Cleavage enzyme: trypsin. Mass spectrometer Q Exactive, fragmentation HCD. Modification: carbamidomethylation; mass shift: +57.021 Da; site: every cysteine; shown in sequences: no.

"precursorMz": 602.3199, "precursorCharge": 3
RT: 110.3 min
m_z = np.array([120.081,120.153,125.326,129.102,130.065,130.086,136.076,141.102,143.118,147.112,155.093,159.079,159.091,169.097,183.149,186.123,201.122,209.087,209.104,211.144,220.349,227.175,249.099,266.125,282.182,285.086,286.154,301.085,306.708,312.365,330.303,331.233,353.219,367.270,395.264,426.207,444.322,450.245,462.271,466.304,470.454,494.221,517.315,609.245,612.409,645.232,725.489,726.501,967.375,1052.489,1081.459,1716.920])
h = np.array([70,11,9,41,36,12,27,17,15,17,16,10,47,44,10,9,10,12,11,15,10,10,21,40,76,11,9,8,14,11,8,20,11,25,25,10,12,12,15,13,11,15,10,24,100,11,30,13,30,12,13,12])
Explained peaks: 147.11 (y1 +K), 331.23 (y3 +LA), 444.32 (y4 +L), 612.41 (y6 +PA), 306.71 (y6^2+), 725.49 (y7 +I), 266.13 (b2 +HQ), 494.22 (b4 +PM), 609.25 (b5 +D), 967.38 (b8 +WDG), 129.10 (y1-H2O), 130.09 (y1-NH3), 201.12 (y2-NH3), 249.10 (b2-NH3), 282.18 (internal IPA), 395.26 (internal IIPA), 466.30 (internal PALLA), 645.23 (internal PMDWD), 159.09 (imm(W))
Assignment: HQPMDWDGIIPALLAK
Conf.: 99%
Precursor mass error: +2.0 ppm
Share of listed intensity explained: 52%
Backbone bonds with an ion: 9 of 15
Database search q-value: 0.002